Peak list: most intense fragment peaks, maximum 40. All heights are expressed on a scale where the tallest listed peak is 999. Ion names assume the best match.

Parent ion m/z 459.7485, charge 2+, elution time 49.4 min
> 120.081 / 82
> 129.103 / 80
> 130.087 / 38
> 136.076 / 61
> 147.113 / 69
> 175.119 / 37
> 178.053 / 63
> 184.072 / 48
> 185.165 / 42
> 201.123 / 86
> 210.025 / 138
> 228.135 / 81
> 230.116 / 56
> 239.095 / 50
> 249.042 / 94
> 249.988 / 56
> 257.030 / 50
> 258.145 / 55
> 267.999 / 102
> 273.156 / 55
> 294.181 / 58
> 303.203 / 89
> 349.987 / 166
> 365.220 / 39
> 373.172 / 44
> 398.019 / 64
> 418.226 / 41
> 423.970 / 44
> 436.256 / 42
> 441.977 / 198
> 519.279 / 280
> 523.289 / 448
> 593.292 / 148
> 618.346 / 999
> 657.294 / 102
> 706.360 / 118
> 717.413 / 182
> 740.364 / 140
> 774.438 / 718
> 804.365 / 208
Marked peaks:
mz,ion
147.11,y1
303.20,y3
418.23,y4
519.28,y5
618.35,y6
717.41,y7
774.44,y8
129.10,y1-H2O
130.09,y1-NH3
184.07,b2-H2O
273.16,a3
201.12,internal VT
373.17,internal VTDG
Interpretation: [+43.0058]-TGVVTDGVK
Confidence: likely
Neutral mass: 917.482 Da

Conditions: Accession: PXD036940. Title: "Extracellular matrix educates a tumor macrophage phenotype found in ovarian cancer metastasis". The sample was taken from Homo sapiens. Sample conditions: clinical group: ovarian cancer metastasis; extract: ECM enrichment, urea solubilization, trypsin digest. Proteins were cut into peptides with trypsin. Acquired on Q Exactive.